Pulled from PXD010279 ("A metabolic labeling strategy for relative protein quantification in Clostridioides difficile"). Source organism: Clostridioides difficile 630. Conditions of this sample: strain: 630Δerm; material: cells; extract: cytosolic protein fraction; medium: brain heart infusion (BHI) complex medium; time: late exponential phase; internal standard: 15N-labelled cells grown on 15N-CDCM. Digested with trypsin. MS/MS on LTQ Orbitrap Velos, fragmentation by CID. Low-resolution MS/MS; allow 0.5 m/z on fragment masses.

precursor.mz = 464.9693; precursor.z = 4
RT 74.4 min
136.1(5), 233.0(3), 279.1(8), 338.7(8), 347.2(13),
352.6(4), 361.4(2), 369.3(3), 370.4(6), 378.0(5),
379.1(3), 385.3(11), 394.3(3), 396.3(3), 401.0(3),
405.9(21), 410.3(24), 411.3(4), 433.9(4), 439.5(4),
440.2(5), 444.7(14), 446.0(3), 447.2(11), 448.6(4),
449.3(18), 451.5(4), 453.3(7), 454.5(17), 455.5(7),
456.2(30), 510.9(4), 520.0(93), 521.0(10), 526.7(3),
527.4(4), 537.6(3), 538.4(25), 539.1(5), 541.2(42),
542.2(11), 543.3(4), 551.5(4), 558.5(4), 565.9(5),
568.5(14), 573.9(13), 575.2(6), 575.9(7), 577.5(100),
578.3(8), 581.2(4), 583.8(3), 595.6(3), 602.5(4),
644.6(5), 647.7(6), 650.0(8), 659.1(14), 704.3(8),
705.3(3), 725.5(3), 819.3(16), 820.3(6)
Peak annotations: 602.5 is y5; 405.9 is y7 2+; 520.0 is y9 2+; 347.2 is y9 3+; 577.5 is y10 2+; 385.3 is y10 3+; 659.1 is y11 2+; 279.1 is b2; 394.3 is b3; 541.2 is b4; 704.3 is b5; 819.3 is b6; 410.3 is b6 2+; 454.5 is y8-H2O 2+; 568.5 is y10-H2O 2+; 650.0 is y11-H2O 2+; 136.1 is imm(Y); 542.2 is b4 13C; 705.3 is b5 13C; 820.3 is b6 13C
Top candidate: FMDM[Oxidation]YDLDAHVDKIK
Match probability: 0.80
Also possible: FM[Oxidation]DMYDLDAHVDKIK [0.15]
Protein: Aminotransferase (CD630_36640, Q181R8)
Position in protein: 280-294
Species: Clostridioides difficile
Measured neutral mass: 1855.848 Da